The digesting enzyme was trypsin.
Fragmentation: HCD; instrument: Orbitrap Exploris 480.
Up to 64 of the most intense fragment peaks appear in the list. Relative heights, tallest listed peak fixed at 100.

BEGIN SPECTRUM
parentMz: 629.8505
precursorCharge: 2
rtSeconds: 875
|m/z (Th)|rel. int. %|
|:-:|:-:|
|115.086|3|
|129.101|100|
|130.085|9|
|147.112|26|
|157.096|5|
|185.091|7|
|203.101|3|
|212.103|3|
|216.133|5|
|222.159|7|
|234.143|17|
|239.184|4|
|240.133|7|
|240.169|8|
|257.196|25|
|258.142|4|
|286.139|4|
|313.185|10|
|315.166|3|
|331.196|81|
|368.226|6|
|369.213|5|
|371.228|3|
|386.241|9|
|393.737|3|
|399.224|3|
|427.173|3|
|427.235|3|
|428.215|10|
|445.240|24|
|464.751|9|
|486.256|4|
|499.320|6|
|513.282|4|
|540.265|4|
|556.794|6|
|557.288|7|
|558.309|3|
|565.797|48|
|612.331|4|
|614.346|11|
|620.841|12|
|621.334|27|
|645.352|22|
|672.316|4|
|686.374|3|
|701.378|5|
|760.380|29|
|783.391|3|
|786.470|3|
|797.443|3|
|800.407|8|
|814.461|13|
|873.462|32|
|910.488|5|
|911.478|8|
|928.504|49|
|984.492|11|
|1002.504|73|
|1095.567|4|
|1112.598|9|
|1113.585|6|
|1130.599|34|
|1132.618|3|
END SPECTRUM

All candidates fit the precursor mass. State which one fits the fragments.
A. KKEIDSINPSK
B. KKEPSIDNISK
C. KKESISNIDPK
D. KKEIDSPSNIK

Option A, KKEIDSINPSK. Matching b and y ions: 21 for A, 11 for B, 9 for C and 14 for D.

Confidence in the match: confident
Fragment matches:
- y(1)-H2O, 129.10
- y(1)-NH3, 130.09
- y(1), 147.11
- internal PS-CO, 157.10
- internal PS, 185.09
- internal NP, 212.10
- y(2)-H2O, 216.13
- y(2), 234.14
- b(2)-H2O, 239.18
- internal KE-H2O, 240.13
- b(2)-NH3, 240.17
- b(2), 257.20
- internal KE, 258.14
- y(3)-H2O, 313.19
- internal SIN, 315.17
- y(3), 331.20
- b(3)-H2O, 368.23
- b(3)-NH3, 369.21
- internal KEI, 371.23
- b(3), 386.24
- b(7)-NH3++, 399.22
- y(4)-NH3, 428.22
- y(4), 445.24
- b(8)++, 464.75
- internal KEID, 486.26
- b(4), 499.32
- b(9)++, 513.28
- b(10)++, 556.79
- y(10)-NH3++, 557.29
- y(10)++, 565.80
- b(5), 614.35
- p-H2O++, 620.84
- p-NH3++, 621.33
- y(6), 645.35
- b(6), 701.38
- y(7), 760.38
- a(7), 786.47
- b(7)-NH3, 797.44
- b(7), 814.46
- y(8), 873.46
- b(8)-H2O, 910.49
- b(8)-NH3, 911.48
- b(8), 928.50
- y(9)-H2O, 984.49
- y(9), 1002.50
- b(10)-NH3, 1095.57
- b(10), 1112.60
- y(10), 1130.60